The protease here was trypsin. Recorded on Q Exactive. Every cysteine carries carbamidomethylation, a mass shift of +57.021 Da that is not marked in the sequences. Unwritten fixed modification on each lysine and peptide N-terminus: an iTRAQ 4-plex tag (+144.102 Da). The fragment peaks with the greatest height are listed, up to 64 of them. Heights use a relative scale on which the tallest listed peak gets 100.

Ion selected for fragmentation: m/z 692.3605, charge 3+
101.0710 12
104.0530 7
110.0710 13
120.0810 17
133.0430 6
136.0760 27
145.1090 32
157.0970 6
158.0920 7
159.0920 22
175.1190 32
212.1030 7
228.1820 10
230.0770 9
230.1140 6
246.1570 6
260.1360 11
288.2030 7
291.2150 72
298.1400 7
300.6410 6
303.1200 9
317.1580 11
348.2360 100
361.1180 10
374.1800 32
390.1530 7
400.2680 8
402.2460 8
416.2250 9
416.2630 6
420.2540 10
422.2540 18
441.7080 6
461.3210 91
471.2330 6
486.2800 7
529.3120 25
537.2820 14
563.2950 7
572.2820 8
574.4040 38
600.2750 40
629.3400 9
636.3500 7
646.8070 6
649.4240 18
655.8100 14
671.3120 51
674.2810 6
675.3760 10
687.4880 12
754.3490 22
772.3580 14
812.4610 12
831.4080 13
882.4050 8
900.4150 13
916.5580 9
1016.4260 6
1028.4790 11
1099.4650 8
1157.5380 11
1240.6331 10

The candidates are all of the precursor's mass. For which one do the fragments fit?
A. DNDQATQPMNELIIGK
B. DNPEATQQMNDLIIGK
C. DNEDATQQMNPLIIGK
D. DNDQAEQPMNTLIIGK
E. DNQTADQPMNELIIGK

The answer is DNPEATQQMNDLIIGK, option B.

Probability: 99%
What each peak is: 291.22 -> y1 +K, 348.24 -> y2 +G, 461.32 -> y3 +I, 574.40 -> y4 +I, 687.49 -> y5 +L, 916.56 -> y7 +ND, 260.14 -> b1 +D, 374.18 -> b2 +N, 471.23 -> b3 +P, 600.28 -> b4 +E, 671.31 -> b5 +A, 772.36 -> b6 +T, 900.42 -> b7 +Q, 1028.48 -> b8 +Q, 754.35 -> b6-H2O, 882.41 -> b7-H2O, 572.28 -> a4, 212.10 -> int NP, 230.08 -> int ND, 230.11 -> int TQ, 298.14 -> int PEA, 361.12 -> int MND, 101.07 -> imm. Q, 104.05 -> imm. M, 145.11 -> tag ion